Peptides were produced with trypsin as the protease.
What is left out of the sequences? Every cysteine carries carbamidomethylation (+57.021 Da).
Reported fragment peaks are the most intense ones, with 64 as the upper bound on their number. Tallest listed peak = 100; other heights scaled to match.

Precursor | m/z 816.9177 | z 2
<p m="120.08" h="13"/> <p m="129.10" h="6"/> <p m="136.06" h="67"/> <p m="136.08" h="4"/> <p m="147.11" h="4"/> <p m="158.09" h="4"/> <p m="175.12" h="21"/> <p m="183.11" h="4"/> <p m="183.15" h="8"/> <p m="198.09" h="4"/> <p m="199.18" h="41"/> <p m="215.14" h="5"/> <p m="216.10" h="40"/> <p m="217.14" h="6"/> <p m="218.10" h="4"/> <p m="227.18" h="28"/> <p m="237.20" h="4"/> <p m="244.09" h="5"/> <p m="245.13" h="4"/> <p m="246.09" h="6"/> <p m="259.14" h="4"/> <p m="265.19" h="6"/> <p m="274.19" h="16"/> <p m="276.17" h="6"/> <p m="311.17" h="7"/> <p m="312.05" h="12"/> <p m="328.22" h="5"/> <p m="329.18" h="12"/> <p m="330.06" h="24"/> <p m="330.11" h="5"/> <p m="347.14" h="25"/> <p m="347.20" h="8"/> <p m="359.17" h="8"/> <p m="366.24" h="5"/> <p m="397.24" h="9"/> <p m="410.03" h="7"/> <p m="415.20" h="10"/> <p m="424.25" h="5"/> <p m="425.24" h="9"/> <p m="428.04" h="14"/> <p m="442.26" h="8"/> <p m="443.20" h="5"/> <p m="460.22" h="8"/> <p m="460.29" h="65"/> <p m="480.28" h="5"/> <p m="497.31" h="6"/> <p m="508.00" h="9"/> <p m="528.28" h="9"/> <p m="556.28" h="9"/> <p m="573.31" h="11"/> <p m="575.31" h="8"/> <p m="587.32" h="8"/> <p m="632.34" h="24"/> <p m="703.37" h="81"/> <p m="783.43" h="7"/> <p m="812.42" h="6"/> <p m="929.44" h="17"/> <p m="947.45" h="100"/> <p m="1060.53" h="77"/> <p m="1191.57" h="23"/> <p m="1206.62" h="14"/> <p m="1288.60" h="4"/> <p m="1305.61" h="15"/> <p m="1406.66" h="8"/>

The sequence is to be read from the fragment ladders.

A neutral mass of 1631.821 Da follows from the precursor at m/z 816.9177 with charge 2+.

y ions, from the C-terminus, starting at water plus a proton (19.018):
y1 175.12: +156.10 = R
y2 276.17: +101.05 = T
y3 347.20: +71.03 = A
y4 460.29: +113.09 = L/I
y5 575.31: +115.02 = D
y6 632.34: +57.03 = G
y7 703.37: +71.03 = A
y9 947.45: +244.08 = a mass that would fit D + E, or M(+15.99) + P
y10 1060.53: +113.08 = L/I
y11 1191.57: +131.04 = M
y12 1305.61: +114.04 = N
y13 1406.66: +101.05 = T
From the last y ion to the whole peptide (MH+): 226.17 = a mass that would fit L/I + L/I

Starting from a proton (1.007), the b series reads from the N-terminus:
b2 227.18: +226.17 = a mass that would fit L/I + L/I
b3 328.22: +101.04 = T
b4 442.26: +114.04 = N
b5 573.31: +131.05 = M

From these steps alone: (226.17 Da)TNML(244.08 Da)AGDLATR. Leu and Ile weigh the same, so both are written L.

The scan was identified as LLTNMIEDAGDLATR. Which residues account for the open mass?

- LL: calculated 226.168, observed 226.17
- ED: calculated 244.070, observed 244.08
Calculated mass 1631.819 Da; observed 1631.821 Da.

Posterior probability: 0.99
Peak labels:
175.12 y1
276.17 y2
347.20 y3
460.29 y4
575.31 y5
632.34 y6
703.37 y7
947.45 y9
1060.53 y10
1191.57 y11
1305.61 y12
1406.66 y13
227.18 b2
328.22 b3
442.26 b4
573.31 b5
158.09 y1-17
259.14 y2-17
929.44 y9-18
1288.60 y12-17
424.25 b4-18
425.24 b4-17
556.28 b5-17
199.18 a2
198.09 internal TN-18
215.14 internal LT
216.10 internal TN
217.14 internal MI-28
218.10 internal NM-28
244.09 internal DAG
245.13 internal MI
246.09 internal NM
311.17 internal LTN-18
329.18 internal LTN
347.14 internal TNM
359.17 internal NMI
460.22 internal LTNM